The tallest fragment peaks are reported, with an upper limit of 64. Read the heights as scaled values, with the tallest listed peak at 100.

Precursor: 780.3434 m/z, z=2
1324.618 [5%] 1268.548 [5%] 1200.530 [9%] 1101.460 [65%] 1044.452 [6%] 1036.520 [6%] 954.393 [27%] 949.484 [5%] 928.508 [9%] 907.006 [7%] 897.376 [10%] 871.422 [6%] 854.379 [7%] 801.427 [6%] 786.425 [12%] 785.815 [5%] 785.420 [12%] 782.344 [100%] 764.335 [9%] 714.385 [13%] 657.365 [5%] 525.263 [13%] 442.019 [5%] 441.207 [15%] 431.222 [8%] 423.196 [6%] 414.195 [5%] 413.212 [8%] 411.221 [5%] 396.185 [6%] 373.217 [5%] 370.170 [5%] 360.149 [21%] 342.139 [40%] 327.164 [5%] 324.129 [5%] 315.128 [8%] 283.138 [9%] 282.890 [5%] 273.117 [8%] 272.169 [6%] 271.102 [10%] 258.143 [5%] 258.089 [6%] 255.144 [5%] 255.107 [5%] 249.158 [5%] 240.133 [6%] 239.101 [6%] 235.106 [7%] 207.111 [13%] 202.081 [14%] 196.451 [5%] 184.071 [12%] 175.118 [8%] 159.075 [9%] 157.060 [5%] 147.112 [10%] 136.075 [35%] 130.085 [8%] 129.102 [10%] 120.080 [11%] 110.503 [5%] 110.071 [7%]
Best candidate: ASNSVFGDPC(cam)GGTYK (almost certain)
Modifications: carbamidomethylation on C10; Calculated mass: 1558.6722 Da; Cleavages seen: 10 of 14; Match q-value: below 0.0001; Protein match: SUEL-type lectin domain-containing protein (LOC115584335, A0A671TZP2); Residues: 196-210; Neutral mass: 1558.672 Da
Fragment matches: F immonium = 120.080, y(1)-H2O = 129.102, y(1)-NH3 = 130.085, Y immonium = 136.075, y(1) = 147.112, b(2) = 159.075, int SN-H2O = 184.071, int SN = 202.081, b(3)-H2O = 255.107, int PC(cam) = 258.089, b(3) = 273.117, b(4)-H2O = 342.139, b(4) = 360.149, y(3) = 411.221, b(5)-H2O = 441.207, y(5) = 525.263, y(7)-H2O = 764.335, y(7) = 782.344, y(8) = 897.376, y(9) = 954.393, y(10) = 1101.460, y(11) = 1200.530

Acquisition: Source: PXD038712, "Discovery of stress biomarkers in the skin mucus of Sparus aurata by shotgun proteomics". Sample source (organism): Sparus aurata. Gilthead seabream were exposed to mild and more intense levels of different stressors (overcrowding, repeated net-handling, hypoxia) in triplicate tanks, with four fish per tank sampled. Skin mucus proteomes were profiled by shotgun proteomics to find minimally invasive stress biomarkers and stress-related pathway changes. Experimental condition: material: skin mucus; treatment: repeated net-handling. Protease for the digest: trypsin. Tandem mass spectra were obtained on Q Exactive.